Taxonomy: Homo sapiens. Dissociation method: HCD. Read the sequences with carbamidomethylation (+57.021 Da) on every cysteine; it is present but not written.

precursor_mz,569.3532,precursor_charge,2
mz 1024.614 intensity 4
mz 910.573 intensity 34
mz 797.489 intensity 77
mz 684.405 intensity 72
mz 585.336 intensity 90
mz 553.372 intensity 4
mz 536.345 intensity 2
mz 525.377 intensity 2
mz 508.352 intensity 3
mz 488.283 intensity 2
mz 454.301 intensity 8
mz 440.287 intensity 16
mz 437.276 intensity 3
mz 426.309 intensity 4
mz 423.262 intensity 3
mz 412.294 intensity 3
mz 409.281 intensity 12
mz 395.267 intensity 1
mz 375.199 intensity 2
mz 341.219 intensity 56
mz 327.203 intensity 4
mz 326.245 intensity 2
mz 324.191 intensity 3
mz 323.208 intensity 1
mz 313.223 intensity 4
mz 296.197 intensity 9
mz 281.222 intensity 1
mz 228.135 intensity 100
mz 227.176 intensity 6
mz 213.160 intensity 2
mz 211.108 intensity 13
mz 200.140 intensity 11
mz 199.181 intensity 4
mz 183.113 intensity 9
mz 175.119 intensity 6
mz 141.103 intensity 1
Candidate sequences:
- INIIVPLAER (0.99)
PTMs: none
Elemental formula: C52H92N14O14
Theoretical neutral mass: 1136.6917 Da
Precursor mass error: +0.1 ppm
From protein: Chondroitin sulfate N-acetylgalactosaminyltransferase 2 (CSGALNACT2, Q8N6G5)
Neutral mass: 1136.692 Da
Stretches of unproven order: A8-E9
Ions assigned:
- 175.119: y1
- 199.181: int II-CO
- 200.140: a2
- 211.108: b2-NH3
- 213.160: int IV
- 227.176: int II
- 228.135: b2
- 313.223: a3
- 323.208: b3-H2O
- 324.191: b3-NH3
- 326.245: int IIV
- 341.219: b3
- 375.199: y3
- 426.309: a4
- 437.276: b4-NH3
- 440.287: int NIIV
- 454.301: b4
- 488.283: y4
- 525.377: a5
- 536.345: b5-NH3
- 553.372: b5
- 585.336: y5
- 684.405: y6
- 797.489: y7
- 910.573: y8
- 1024.614: y9